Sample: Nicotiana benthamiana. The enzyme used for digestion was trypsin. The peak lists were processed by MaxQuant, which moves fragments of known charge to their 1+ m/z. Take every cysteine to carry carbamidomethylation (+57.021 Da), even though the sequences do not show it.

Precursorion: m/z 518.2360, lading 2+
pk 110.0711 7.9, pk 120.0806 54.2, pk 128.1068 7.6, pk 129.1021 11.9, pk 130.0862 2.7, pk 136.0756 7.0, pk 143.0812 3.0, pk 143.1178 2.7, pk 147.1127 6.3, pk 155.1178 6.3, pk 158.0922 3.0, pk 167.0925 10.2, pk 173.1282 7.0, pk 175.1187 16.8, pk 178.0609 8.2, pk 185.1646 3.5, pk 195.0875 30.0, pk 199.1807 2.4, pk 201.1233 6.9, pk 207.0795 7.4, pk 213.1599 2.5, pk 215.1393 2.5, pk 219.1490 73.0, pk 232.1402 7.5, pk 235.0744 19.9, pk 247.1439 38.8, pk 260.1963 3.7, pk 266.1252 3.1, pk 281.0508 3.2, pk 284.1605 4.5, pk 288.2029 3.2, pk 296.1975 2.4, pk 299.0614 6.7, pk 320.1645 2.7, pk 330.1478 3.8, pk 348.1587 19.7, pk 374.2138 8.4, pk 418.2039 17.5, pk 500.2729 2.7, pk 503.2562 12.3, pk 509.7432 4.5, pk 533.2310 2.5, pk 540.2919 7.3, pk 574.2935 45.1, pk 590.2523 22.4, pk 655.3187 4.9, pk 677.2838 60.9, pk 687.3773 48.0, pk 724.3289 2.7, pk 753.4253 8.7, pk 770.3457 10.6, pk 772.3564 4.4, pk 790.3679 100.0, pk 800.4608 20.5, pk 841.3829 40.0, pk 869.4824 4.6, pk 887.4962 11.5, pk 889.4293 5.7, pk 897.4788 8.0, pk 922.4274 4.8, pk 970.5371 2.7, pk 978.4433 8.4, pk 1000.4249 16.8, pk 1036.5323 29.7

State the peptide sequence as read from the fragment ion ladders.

A precursor at m/z 518.2360 with charge 2+ means a neutral mass of 1034.457 Da.

y-ion ladder, read starting at the C-terminus, from H2O plus a proton (19.018):
y1 175.1187: +156.1009 = R
y ion 540.2919: +365.1732 = a gap, not read here
y ion 655.3187: +115.0268 = D
y ion 770.3457: +115.0270 = D
y ion 841.3829: +71.0372 = A
y ion 978.4433: +137.0604 = H
Interval from the last y ion to the full peptide (MH+): 57.02 = G

We read the b series from the N-terminus, starting from a proton (1.007):
b2 195.0875: +194.0802 = possibly G + H (order not shown)
b3 266.1252: +71.0377 = A

Putting the steps together: GHADD[365.1732]R. This is not a full sequence.

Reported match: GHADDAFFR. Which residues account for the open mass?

365.1732: AFF, 365.174 by calculation
Calculated mass 1034.457 Da; observed 1034.457 Da.

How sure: almost certain
Marked peaks: 110.0711: immonium H | 120.0806: immonium F | 158.0922: y1-NH3 | 167.0925: a2 | 175.1187: y1 | 195.0875: b2 | 266.1252: b3 | 540.2919: y4 | 655.3187: y5 | 770.3457: y6 | 841.3829: y7 | 978.4433: y8